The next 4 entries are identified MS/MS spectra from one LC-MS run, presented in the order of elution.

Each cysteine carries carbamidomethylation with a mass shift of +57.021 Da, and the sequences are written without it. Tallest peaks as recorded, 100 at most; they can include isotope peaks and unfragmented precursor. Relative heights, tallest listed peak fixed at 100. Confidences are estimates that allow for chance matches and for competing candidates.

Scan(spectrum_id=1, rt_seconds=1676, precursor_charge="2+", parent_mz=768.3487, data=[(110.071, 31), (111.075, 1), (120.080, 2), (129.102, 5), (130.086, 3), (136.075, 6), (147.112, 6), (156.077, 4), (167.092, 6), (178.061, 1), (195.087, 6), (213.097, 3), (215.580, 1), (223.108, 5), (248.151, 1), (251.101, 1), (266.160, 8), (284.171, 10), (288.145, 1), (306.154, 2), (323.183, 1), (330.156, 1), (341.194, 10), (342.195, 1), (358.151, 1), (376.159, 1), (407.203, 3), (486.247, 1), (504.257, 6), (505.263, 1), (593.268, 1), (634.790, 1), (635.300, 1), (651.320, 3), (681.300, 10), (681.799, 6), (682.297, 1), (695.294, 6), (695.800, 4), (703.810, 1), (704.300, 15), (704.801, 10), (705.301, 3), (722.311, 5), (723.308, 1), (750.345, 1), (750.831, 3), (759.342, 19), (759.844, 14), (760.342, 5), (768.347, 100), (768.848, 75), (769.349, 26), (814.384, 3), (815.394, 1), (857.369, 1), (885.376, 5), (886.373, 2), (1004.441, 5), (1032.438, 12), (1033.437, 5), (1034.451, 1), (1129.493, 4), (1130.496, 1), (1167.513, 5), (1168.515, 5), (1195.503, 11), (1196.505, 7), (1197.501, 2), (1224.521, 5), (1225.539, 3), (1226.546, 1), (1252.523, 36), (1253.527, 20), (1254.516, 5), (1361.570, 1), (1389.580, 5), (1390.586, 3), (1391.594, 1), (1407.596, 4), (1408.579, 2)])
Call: SYRGEEYFYGHK
Certainty: near certain
Share of listed intensity explained: 89%; Bond coverage: 9 of 11
Fragment assignments: imm H 110.071 | imm H iso1 111.075 | imm F 120.080 | y1-H2O 129.102 | y1-NH3 130.086 | imm Y 136.075 | y1 147.112 | int. GH-CO 167.092 | int. GH 195.087 | a2 223.108 | b2 251.101 | y2-H2O 266.160 | y2 284.171 | y3-H2O 323.183 | y3 341.194 | y3 iso1 342.195 | int. YGH 358.151 | b3 407.203 | y4-H2O 486.247 | y4 504.257 | y4 iso1 505.263 | b5 593.268 | y10-NH3++ 634.790 | y5 651.320 | b11++ 695.294 | b11++ iso1 695.800 | b6-H2O 704.300 | b6-H2O iso1 705.301 | b6 722.311 | b6 iso1 723.308 | parent-H2O++ 759.342 | parent-H2O++ iso1 759.844 | parent-H2O++ iso2 760.342 | parent++ 768.347 | parent++ iso1 768.848 | parent++ iso2 769.349 | y6 814.384 | y6 iso1 815.394 | b7 885.376 | b7 iso1 886.373 | a8 1004.441 | b8 1032.438 | b8 iso1 1033.437 | y9 1129.493 | y9 iso1 1130.496 | a9 1167.513 | a9 iso1 1168.515 | b9 1195.503 | b9 iso1 1196.505 | b9 iso2 1197.501 | a10 1224.521 | b10 1252.523 | b10 iso1 1253.527 | b11 1389.580 | b11 iso1 1390.586 | b11 iso2 1391.594

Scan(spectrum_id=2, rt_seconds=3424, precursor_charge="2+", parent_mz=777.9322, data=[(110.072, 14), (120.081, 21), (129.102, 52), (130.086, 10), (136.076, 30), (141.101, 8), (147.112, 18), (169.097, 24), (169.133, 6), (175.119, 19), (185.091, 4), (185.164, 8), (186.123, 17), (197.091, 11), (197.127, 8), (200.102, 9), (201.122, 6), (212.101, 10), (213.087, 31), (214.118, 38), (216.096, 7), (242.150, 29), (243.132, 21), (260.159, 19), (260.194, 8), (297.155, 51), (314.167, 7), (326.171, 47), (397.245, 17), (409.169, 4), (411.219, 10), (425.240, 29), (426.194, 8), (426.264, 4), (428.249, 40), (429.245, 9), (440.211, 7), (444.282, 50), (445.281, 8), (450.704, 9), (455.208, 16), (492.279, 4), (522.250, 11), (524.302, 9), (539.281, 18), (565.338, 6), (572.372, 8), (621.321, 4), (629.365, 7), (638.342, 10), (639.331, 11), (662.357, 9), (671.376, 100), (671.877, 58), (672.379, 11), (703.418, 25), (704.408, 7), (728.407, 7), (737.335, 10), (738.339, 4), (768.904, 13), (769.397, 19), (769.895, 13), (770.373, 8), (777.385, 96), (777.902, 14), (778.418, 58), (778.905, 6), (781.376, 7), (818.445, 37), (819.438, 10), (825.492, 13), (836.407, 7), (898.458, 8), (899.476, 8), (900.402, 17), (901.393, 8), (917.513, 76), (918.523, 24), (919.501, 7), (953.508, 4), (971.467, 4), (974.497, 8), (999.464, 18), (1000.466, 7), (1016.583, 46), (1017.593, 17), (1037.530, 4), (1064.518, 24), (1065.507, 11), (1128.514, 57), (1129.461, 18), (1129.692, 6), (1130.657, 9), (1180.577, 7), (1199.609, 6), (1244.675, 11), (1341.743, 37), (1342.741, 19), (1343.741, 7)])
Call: VNPDLVVDMKPSLK
Certainty: near certain
Share of listed intensity explained: 47%; Bond coverage: 12 of 13
Fragment assignments: y1-H2O 129.102 | y1-NH3 130.086 | y1 147.112 | a2 186.123 | b2-NH3 197.091 | b2 214.118 | y2 260.194 | int. PDL 326.171 | b4-NH3 409.169 | int. PDLV 425.240 | b4 426.194 | y4-H2O 426.264 | int. NPDL 440.211 | y4 444.282 | y4 iso1 445.281 | b5-NH3 522.250 | b5 539.281 | y10++ 565.338 | y5 572.372 | b6-NH3 621.321 | b6 638.342 | b12-H2O++ 639.331 | y12++ 671.376 | y12++ iso1 671.877 | y12++ iso2 672.379 | y6 703.418 | y13++ 728.407 | y7 818.445 | y8 917.513 | y8 iso1 918.523 | y9 1016.583 | y9 iso1 1017.593 | y11 1244.675 | y12 1341.743 | y12 iso1 1342.741 | y12 iso2 1343.741
Probable co-eluting peptide: HGM(ox)LPANYVEPAQI [z=2] - y2 260.159 | y4 428.249 | b4 455.208 | b7 737.335 | b8 900.402 | b9 999.464 | b10 1128.514

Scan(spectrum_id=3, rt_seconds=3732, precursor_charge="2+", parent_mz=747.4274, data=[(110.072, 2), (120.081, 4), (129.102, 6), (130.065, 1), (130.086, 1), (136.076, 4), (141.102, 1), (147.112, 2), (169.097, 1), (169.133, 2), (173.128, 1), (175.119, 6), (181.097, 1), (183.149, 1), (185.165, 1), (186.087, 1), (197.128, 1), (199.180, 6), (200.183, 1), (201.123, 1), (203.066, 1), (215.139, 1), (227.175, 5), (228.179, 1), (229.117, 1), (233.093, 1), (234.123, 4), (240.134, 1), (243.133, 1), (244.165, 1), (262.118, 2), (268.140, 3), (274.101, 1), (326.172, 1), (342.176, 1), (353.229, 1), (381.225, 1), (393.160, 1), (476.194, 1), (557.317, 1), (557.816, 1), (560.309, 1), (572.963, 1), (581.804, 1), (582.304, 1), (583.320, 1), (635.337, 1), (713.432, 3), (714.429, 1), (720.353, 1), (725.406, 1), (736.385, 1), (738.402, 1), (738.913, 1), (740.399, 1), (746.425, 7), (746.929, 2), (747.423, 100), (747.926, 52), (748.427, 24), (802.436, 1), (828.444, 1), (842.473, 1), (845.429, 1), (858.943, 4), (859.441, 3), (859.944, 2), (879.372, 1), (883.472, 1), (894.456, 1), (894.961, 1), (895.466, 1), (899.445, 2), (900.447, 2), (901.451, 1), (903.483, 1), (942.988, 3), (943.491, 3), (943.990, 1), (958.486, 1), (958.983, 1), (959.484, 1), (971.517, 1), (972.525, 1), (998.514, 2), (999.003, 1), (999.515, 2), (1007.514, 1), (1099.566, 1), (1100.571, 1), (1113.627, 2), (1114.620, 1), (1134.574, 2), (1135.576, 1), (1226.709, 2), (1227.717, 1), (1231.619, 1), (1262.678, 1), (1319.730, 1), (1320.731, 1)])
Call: (pyro)-QRIPITSNAIIER
Certainty: near certain
Share of listed intensity explained: 60%; Bond coverage: 5 of 12
Fragment assignments: y1 175.119 | b2 268.140 | a3 353.229 | b3 381.225 | y10++ 557.317 | y10++ iso1 557.816 | parent-NH3++ 738.913 | parent++ 747.423 | parent++ iso1 747.926 | parent++ iso2 748.427 | y7 802.436 | y8 903.483 | y10 1113.627 | y11 1226.709 | y11 iso1 1227.717 | b12 1319.730 | b12 iso1 1320.731
Probable co-eluting peptide: ILEPAPVEEKYEEPQSLIR [z=3] - b2 227.175 | y6 713.432 | y7 842.473 | y8 971.517 | y9 1134.574 | y10 1262.678

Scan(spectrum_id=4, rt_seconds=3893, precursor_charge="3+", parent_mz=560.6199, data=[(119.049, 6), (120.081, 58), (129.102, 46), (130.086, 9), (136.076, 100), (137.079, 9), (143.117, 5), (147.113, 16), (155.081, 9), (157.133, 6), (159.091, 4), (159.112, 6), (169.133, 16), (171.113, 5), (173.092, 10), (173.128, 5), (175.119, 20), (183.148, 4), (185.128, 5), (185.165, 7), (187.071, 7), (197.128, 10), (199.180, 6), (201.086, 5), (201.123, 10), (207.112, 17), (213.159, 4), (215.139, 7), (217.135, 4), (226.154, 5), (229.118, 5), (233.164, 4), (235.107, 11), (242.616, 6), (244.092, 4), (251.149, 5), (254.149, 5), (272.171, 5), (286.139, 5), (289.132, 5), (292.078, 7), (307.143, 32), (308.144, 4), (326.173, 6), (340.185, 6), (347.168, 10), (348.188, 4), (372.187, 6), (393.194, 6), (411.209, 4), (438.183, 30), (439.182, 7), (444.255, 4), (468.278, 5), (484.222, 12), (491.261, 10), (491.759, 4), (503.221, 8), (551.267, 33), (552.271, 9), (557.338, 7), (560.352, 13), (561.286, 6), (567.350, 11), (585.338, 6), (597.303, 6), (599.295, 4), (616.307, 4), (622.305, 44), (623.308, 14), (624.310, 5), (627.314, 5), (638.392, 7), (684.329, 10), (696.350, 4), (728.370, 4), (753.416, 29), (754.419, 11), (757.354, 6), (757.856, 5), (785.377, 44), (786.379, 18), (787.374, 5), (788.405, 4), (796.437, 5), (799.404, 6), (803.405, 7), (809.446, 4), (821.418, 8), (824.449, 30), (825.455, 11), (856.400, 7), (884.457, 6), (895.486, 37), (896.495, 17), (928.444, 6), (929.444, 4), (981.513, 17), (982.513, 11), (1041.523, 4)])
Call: KPEIVADAAYAIMCK
Certainty: near certain
Share of listed intensity explained: 61%; Bond coverage: 12 of 14
Fragment assignments: y1-H2O 129.102 | y1-NH3 130.086 | imm Y 136.076 | imm Y iso1 137.079 | int. VA-CO 143.117 | y1 147.113 | int. AI-CO 157.133 | int. VA 171.113 | int. AI 185.128 | int. IV-CO 185.165 | int. AD 187.071 | int. AY-CO 207.112 | int. IV 213.159 | b2 226.154 | int. AY 235.107 | int. VAD 286.139 | y2-H2O 289.132 | int. MC 292.078 | y2 307.143 | y2 iso1 308.144 | int. PEI 340.185 | y6++ 393.194 | y3 438.183 | y3 iso1 439.182 | b4 468.278 | y4 551.267 | y4 iso1 552.271 | b5 567.350 | y5 622.305 | y5 iso1 623.308 | y5 iso2 624.310 | b6 638.392 | b7 753.416 | b7 iso1 754.419 | y6 785.377 | y6 iso1 786.379 | b8 824.449 | b8 iso1 825.455 | y7 856.400 | b9 895.486 | b9 iso1 896.495 | b10-NH3 1041.523

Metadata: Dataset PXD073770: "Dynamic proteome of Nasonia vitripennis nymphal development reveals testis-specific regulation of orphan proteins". Organism(s): Nasonia vitripennis. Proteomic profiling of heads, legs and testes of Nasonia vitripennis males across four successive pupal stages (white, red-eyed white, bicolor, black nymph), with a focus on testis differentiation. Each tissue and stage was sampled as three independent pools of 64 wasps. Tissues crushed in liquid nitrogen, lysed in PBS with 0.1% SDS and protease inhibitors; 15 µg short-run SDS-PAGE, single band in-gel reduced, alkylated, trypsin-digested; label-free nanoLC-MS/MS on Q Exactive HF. The enzyme used for digestion was trypsin. Instrument of acquisition: Q Exactive HF.